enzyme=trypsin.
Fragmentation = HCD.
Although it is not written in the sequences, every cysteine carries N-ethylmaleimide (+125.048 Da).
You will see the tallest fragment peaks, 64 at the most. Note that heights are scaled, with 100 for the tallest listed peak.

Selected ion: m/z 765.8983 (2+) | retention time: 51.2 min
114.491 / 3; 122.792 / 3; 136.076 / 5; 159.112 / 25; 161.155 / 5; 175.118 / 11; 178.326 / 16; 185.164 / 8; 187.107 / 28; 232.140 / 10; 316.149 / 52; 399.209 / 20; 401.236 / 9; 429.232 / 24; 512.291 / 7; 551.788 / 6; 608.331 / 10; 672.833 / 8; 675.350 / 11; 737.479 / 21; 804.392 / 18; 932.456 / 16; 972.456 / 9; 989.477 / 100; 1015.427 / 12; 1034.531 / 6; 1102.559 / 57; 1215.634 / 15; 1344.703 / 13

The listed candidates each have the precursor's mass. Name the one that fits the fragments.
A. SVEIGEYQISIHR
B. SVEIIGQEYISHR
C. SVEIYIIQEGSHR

Which one? B, SVEIIGQEYISHR. Matches (b and y ions) = 10 for A, 14 for B and 10 for C.

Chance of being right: 99%
Explained peaks:
136.08  Imm-Y
159.11  a2
175.12  y1
187.11  b2
316.15  b3
399.21  y3
401.24  a4
429.23  b4
512.29  y4
551.79  y9++
608.33  y10++
675.35  y5
804.39  y6
932.46  y7
972.46  y8-NH3
989.48  y8
1102.56  y9
1215.63  y10